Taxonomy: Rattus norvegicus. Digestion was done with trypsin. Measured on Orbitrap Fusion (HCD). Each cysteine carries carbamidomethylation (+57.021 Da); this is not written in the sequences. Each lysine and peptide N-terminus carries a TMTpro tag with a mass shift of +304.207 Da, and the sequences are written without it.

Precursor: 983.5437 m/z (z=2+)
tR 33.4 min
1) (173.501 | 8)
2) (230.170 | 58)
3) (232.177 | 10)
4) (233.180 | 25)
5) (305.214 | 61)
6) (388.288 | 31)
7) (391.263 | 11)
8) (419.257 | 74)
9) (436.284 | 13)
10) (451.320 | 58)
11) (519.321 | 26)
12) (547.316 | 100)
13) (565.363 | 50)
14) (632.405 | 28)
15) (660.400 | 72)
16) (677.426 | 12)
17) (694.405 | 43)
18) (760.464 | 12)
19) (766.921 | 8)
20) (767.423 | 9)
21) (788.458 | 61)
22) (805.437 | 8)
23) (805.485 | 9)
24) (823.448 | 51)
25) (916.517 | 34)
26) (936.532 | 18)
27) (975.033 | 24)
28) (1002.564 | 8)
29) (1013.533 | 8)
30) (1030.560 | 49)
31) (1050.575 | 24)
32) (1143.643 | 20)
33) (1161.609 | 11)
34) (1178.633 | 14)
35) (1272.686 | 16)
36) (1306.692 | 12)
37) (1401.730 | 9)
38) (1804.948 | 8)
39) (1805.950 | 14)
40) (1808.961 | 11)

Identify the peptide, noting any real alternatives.
1. NQLQQNIEENK | firm, 99%

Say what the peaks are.
| m/z | ion |
|---|---|
| 305.21 | intact tag |
| 391.26 | a1 |
| 419.26 | b1 |
| 451.32 | y1 |
| 519.32 | a2 |
| 547.32 | b2 |
| 565.36 | y2 |
| 632.41 | a3 |
| 660.40 | b3 |
| 694.41 | y3 |
| 760.46 | a4 |
| 788.46 | b4 |
| 805.44 | y4-H2O |
| 823.45 | y4 |
| 916.52 | b5 |
| 936.53 | y5 |
| 975.03 | precursor-NH3 2+ |
| 1002.56 | a6 |
| 1013.53 | b6-NH3 |
| 1030.56 | b6 |
| 1050.58 | y6 |
| 1143.64 | b7 |
| 1161.61 | y7-NH3 |
| 1178.63 | y7 |
| 1272.69 | b8 |
| 1306.69 | y8 |
| 1401.73 | b9 |

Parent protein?
Neurabin-1 (Ppp1r9a, O35867), residues 717 to 727.